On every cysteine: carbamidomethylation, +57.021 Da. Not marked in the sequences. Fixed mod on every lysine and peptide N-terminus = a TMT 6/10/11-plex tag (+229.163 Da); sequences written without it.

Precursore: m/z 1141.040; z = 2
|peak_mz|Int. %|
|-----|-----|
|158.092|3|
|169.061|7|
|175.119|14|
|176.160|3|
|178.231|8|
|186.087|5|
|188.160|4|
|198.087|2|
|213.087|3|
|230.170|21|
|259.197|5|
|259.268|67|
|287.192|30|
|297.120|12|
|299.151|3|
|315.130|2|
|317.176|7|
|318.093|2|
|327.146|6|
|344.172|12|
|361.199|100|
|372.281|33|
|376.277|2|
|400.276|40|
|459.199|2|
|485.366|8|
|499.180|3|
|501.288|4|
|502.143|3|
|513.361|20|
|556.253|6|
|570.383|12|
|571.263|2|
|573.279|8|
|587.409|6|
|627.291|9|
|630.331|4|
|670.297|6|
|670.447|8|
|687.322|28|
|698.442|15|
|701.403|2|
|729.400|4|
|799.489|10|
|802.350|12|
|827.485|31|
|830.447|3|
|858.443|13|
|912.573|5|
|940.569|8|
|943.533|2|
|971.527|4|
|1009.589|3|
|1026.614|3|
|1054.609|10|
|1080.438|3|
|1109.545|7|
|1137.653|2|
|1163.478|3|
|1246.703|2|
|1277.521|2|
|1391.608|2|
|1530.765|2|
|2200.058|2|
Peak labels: {"y1": 175.119, "y2": 361.199, "y4": 573.279, "y5": 687.322, "y6": 802.350, "y8": 1080.438, "b1": 287.192, "b2": 400.276, "b3": 513.361, "b4": 570.383, "b5": 698.442, "b6": 827.485, "b7": 940.569, "b8": 1054.609, "y1-NH3": 158.092, "y2-NH3": 344.172, "y3-NH3": 459.199, "y4-NH3": 556.253, "y5-NH3": 670.297, "y9-CH4SO": 1163.478, "y10-CH4SO": 1277.521, "b9-CH4SO": 1137.653, "b12-CH4SO": 1530.765, "a1": 259.197, "a2": 372.281, "a3": 485.366, "a5": 670.447, "a6": 799.489, "a7": 912.573, "a8": 1026.614, "GQ internal": 186.087, "PD internal": 213.087, "GQE-H2O internal": 297.120, "GQE internal": 315.130, "tag ion": 230.170}
Likeliest peptide: GIIGQEINM[+15.9949]YDDNPDWR
Reliability: 0.99
Calculated mass: 2280.0684 Da
Share of listed intensity explained: 72%
Backbone bonds with an ion: 14 of 16
Protein: Uncharacterized zinc protease YmfH (ymfH, O31766)
Protein positions: 138-154
Species: Bacillus subtilis

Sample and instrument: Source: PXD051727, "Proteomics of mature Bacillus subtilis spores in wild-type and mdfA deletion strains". Derived from Bacillus subtilis PY79. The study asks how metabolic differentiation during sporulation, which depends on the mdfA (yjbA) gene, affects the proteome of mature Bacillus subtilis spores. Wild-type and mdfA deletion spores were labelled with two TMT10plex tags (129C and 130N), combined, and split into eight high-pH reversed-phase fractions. Sample details: strain: PY79; material: mature spores; extract: high pH reversed-phase peptide fraction; fraction: 1. Proteolytic enzyme: trypsin. Run on Orbitrap Fusion.